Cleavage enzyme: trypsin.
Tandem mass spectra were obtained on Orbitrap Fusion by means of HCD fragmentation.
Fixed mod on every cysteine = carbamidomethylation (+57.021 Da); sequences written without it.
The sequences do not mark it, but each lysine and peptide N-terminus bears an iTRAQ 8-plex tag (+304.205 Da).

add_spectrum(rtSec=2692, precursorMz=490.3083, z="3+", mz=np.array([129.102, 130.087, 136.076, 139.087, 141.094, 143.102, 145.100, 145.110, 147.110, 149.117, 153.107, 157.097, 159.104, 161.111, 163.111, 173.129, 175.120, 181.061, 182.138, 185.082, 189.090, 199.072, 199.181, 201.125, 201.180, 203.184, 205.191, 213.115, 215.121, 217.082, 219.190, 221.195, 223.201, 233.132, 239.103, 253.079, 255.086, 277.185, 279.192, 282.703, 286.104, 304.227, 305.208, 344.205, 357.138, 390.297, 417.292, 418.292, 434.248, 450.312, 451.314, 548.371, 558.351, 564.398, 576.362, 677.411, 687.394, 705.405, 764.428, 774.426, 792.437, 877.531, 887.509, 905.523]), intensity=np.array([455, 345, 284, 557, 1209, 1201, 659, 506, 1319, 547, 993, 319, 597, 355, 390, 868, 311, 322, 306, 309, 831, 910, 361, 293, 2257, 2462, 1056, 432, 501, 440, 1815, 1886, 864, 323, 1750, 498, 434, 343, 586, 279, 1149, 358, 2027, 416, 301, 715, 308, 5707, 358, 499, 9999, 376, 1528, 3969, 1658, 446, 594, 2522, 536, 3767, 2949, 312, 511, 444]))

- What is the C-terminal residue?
  It is lysine (K).

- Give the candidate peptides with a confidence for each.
  LASESLIK, 99%

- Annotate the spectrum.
  y1+ at 451.31, y2+ at 564.40, y2++ at 282.70, b1+ at 418.29, b3+ at 576.36, b4+ at 705.41, b5+ at 792.44, b6+ at 905.52, b3-H2O+ at 558.35, b4-H2O+ at 687.39, b5-H2O+ at 774.43, b6-H2O+ at 887.51, a1+ at 390.30, a3+ at 548.37, a4+ at 677.41, internal SE-H2O at 199.07, internal SE at 217.08